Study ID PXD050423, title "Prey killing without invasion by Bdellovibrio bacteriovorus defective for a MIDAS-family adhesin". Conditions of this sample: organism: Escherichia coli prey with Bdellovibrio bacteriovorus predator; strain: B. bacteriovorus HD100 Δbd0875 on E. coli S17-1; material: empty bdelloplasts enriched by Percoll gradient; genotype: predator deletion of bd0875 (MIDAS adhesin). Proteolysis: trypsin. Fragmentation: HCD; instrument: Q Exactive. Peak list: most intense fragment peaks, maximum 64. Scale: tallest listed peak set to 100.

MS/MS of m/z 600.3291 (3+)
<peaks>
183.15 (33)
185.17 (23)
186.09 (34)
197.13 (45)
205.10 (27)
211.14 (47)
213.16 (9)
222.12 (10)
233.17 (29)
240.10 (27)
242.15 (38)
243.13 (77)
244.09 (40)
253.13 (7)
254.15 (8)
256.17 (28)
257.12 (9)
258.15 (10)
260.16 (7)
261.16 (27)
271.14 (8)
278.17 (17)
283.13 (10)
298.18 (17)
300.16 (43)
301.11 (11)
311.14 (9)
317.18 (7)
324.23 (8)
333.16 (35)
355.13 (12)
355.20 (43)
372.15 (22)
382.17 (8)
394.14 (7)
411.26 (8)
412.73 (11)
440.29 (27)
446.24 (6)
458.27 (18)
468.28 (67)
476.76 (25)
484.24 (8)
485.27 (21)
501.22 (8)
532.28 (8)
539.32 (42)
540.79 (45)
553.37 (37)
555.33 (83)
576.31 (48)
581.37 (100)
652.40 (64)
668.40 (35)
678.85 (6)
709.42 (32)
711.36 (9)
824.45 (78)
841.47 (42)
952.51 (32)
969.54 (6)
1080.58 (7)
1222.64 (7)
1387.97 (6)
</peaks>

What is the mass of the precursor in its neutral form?
The calculation (m/z − 1.00728) × 3 returns 1797.965 Da.

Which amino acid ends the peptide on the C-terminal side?
L/I, that is, leucine or isoleucine.

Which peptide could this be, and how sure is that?
IPISGIAGDQQAALFGQL, probability 99%

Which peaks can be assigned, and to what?
260.16: y2 +QL; 317.18: y3 +G; 211.14: b2 +IP; 324.23: b3 +I; 411.26: b4 +S; 468.28: b5 +G; 581.37: b6 +I; 652.40: b7 +A; 709.42: b8 +G; 824.45: b9 +D; 952.51: b10 +Q; 1080.58: b11 +Q; 1222.64: b13 +AA; 242.15: y2-H2O; 243.13: y2-NH3; 300.16: y3-NH3; 446.24: y4-H2O; 183.15: a2; 440.29: a5; 553.37: a6; 244.09: internal-AGD; 256.17: internal-AAL; 258.15: internal-ISG; 271.14: internal-QAA; 298.18: internal-PIS; 301.11: internal-GDQ; 333.16: internal-FGQ; 355.20: internal-PISG; 372.15: internal-DQQ; 539.32: internal-PISGIA

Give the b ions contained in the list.
b2, b3, b4, b5, b6, b7, b8, b9, b10, b11 and b13.

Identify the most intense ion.
That peak, m/z 581.37, is b6: the first 6 residues (IPISGI), charge 1+.

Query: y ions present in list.
y2 and y3.